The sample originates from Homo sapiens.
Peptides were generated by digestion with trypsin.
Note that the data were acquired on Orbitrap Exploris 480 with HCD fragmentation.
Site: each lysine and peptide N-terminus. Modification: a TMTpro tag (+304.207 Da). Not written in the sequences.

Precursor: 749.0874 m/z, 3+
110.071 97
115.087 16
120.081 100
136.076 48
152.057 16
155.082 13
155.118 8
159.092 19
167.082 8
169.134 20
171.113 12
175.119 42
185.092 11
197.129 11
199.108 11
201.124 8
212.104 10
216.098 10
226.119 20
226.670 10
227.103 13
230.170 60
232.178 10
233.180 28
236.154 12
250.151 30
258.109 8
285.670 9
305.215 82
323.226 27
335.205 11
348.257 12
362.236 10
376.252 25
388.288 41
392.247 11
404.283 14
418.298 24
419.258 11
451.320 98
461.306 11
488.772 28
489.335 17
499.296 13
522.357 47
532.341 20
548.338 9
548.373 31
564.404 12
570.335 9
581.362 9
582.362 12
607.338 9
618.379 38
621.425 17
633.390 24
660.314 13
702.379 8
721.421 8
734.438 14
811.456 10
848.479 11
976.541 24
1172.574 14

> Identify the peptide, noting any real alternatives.
NLTTNQFLMQEVAK
Probability correct: 99%
Not ruled out: none in contention

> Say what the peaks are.
| m/z | ion |
|---|---|
| 120.081 | F immonium |
| 305.215 | tag ion |
| 419.258 | b1 |
| 451.320 | y1 |
| 522.357 | y2 |
| 532.341 | b2 |
| 621.425 | y3 |
| 633.390 | b3 |
| 734.438 | b4 |
| 848.479 | b5 |
| 976.541 | b6 |

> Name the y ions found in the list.
y1, y2 and y3.

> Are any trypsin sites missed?
No missed sites.

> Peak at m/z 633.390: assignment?
The peak at m/z 633.390 is the ion b3, which here means the first 3 residues (NLT), charge 1+.

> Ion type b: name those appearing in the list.
b1, b2, b3, b4, b5 and b6.